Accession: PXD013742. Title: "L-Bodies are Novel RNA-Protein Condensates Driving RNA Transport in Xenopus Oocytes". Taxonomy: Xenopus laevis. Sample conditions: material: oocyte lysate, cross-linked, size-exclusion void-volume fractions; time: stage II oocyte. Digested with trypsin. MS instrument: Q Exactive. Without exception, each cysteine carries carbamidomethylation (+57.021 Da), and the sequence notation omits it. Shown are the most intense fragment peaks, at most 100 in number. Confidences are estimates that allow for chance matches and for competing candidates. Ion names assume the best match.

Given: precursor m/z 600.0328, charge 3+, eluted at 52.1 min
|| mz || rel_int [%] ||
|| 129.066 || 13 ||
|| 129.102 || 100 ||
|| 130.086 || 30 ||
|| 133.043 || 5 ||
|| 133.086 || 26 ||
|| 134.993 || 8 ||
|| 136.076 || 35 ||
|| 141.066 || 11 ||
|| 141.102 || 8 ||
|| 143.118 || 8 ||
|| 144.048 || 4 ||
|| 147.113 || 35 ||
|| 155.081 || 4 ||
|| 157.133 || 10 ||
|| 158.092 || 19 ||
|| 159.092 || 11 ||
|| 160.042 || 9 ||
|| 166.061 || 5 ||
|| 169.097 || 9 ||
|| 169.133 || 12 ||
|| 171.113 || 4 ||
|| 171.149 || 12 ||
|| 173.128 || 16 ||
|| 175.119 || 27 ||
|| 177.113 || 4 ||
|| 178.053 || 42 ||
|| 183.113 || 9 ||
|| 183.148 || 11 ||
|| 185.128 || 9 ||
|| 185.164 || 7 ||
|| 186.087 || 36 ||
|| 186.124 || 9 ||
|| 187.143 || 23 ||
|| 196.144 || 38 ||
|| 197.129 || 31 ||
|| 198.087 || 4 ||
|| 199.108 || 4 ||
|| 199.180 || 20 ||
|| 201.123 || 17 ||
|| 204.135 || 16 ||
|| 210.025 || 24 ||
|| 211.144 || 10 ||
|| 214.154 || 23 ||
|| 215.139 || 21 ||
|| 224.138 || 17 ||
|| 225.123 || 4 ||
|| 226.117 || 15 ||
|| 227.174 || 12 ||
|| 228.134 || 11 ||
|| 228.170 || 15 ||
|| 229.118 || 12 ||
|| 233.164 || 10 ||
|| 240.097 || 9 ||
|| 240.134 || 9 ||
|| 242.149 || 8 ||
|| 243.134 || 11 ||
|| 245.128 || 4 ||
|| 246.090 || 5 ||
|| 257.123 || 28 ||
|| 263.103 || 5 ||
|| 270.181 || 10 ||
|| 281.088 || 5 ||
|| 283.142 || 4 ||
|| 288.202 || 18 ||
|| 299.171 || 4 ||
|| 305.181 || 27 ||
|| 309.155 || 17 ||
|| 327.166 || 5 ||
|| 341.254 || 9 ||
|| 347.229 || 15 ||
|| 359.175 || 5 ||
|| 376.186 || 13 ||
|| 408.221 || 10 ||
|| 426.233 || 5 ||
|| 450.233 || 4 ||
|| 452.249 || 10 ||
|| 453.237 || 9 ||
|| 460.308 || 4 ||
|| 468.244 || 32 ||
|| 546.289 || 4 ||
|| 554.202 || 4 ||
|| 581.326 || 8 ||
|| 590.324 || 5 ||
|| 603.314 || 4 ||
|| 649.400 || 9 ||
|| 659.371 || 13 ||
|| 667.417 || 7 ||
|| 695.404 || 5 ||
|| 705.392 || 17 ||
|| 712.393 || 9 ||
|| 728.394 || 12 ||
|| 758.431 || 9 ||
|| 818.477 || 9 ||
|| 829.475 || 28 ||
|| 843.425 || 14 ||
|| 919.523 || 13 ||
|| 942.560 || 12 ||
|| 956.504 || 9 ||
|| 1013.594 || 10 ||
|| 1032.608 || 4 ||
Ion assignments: 147.113 y1; 347.229 y3; 460.308 y4; 705.392 y6; 818.477 y7; 919.523 y8; 1032.608 y9; 228.170 b2; 341.254 b3; 667.417 b7; 129.102 y1-18; 130.086 y1-17; 211.144 b2-17; 649.400 b7-18
Rank 1: VKIPAGTVLTLNMLTVK, 90%
Molecular formula: C82H148N20O22S
Mass error: -1.8 ppm
Cleavages seen: 10 of 16
Neutral mass: 1797.077 Da
Residues whose order the peaks leave open: V1-K2, P4-T7, N12-M13, T15-V16